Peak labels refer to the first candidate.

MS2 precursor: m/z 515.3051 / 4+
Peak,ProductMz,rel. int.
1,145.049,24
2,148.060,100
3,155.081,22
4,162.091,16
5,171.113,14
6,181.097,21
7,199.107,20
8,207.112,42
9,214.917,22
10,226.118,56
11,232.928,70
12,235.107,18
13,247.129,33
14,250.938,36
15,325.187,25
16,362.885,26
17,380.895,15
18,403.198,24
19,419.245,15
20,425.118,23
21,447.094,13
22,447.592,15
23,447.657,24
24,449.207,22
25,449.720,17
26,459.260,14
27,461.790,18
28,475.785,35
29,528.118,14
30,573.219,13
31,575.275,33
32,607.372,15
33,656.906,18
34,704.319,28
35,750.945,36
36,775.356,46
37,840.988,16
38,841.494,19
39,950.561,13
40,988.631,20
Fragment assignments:
mz,ion
148.060,y1
247.129,y2
325.187,int. VPQ
607.372,b10²⁺
656.906,b11²⁺
750.945,b13²⁺
840.988,b15-H2O²⁺
841.494,b15-H2O²⁺ iso1
988.631,b8
Plausible peptides:
1) LVRYTKKVPQVSTPTLVE, good, 90%
PTMs: none | Error: +1.4 ppm | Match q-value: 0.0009 | Species: Homo sapiens | Neutral mass: 2057.191 Da | Order taken from the database: L1-V8, P9-Q10, S12-T13, P14-L16

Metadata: The biological source of the sample is Homo sapiens. Conditions of this sample: material: urine; method: CE-MS/MS, Orbitrap Velos, positive mode, HCD. Was there a digestion step? No, the peptides were measured without protease treatment.